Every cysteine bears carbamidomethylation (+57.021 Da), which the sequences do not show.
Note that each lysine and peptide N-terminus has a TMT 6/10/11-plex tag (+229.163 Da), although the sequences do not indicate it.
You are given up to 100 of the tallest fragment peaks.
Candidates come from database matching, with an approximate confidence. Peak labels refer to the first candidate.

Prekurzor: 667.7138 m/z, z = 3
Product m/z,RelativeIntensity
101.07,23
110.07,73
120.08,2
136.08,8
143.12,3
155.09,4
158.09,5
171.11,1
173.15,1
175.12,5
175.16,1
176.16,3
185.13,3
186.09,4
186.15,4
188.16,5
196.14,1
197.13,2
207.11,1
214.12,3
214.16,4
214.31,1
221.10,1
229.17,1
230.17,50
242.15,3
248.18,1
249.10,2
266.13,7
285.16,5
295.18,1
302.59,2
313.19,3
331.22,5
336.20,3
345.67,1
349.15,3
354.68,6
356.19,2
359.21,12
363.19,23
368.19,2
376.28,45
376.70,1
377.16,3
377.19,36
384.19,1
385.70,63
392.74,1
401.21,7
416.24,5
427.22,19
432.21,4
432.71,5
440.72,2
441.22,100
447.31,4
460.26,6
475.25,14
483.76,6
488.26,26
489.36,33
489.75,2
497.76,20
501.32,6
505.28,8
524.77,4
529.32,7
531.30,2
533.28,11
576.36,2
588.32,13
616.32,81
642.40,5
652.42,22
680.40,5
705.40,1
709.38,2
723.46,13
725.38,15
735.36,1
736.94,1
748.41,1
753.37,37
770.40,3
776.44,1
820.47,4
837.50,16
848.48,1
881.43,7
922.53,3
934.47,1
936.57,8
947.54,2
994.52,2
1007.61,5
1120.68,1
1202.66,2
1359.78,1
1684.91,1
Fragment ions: 101.07: imm Q, 110.07: imm H, 136.08: imm Y, 143.12: AV-28 internal, 158.09: NA-28 internal, 171.11: AV internal, 185.13: LA internal, 186.09: NA internal, 214.12: VN internal, 214.16: QL-28 internal, 230.17: cleaved tag, 242.15: QL internal, 266.13: QH internal, 285.16: AVN internal, 313.19: QLA internal, 331.22: a1, 349.15: NAY internal, 356.19: AVNA internal, 359.21: b1, 368.19: b4-18^2+, 376.28: y1, 377.19: b4^2+, 432.21: b5-18^2+, 432.71: b5-17^2+, 441.22: b5^2+, 460.26: a2, 488.26: b2, 489.36: y2, 497.76: b6^2+, 524.77: b7-17^2+, 533.28: b7^2+, 588.32: a3, 616.32: b3, 652.42: y3, 723.46: y4, 725.38: a4, 735.36: b4-18, 753.37: b4, 820.47: y5-17, 837.50: y5, 881.43: b5, 936.57: y6, 994.52: b6, 1007.61: y7
Interpretation: EEQHQLAVNAYLK - 0.99
Formula: C84[13C]8H147N21[15N]2O26
Monoisotopic mass: 2000.1097 Da
Precursor error: +4.9 ppm
Share of listed intensity explained: 74%
Backbone bonds with an ion: 12 of 12
Taxon: Mus musculus
Measured neutral mass: 2000.120 Da
Probably co-isolated: EGILPEKAEEAK, 3+, precursor 667.74. Ions: 416.24: b2, 447.31: y2, 529.32: b3, 576.36: y3, 642.40: b4, 705.40: y4, 776.44: y5, 1359.78: y8

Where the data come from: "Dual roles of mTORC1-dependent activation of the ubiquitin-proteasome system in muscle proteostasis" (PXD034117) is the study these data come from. The sample comes from Mus musculus. The sample: material: skeletal muscle. Digestion of the proteins employed trypsin. Data acquired on Q Exactive HF.